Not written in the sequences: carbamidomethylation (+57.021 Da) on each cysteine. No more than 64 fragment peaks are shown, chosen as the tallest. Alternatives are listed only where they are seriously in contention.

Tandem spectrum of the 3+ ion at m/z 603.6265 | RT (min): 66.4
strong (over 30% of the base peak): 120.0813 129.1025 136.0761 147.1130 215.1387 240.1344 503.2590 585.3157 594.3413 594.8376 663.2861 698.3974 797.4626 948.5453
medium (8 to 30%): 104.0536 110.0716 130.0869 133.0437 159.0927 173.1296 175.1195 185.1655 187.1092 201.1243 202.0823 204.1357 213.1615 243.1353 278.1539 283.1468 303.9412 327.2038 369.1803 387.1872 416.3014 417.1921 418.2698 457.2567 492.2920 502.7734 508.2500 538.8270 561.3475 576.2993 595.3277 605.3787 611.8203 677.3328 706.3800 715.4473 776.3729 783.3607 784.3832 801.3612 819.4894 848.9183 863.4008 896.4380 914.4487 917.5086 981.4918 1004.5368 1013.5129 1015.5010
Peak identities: {"y1 +K": 147.1130, "y2 +G": 204.1357, "y5 +GNQ": 503.2590, "y6 +C": 663.2861, "y7 +L": 776.3729, "y8 +S": 863.4008, "b6(2+)": 417.1921, "y1-H2O": 129.1025, "y1-NH3": 130.0869, "y2-NH3": 187.1092, "b8-H2O(2+)": 508.2500, "a2": 283.1468, "immonium H": 110.0716, "immonium F": 120.0813, "immonium C(cam)": 133.0437, "immonium Y": 136.0761}
Call: YFHHFTLSLCGNQGK
Assignment confidence: 0.99
Mods: only the fixed ones
Precursor mass error: +6.2 ppm
Backbone bonds with an ion: 7 of 14
Precursor neutral mass: 1807.858 Da

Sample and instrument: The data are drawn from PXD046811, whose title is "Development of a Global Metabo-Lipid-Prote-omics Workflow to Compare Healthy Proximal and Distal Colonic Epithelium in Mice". Sample source (organism): Mus musculus. Recorded for this sample: genotype: wild type; health: healthy. Proteins were subjected to digestion with trypsin. Acquired on Q Exactive HF-X with HCD.